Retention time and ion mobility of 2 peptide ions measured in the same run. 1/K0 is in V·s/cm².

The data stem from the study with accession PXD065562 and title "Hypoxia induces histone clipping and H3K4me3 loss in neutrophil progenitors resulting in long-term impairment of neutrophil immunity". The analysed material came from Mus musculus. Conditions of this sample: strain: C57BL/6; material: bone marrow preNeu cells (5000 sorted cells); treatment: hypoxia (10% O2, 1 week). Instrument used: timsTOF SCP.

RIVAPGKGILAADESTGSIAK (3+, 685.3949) RT 17.5 min; 1/K0 = 0.949
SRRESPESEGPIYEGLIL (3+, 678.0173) RT 25.0 min; 1/K0 = 0.860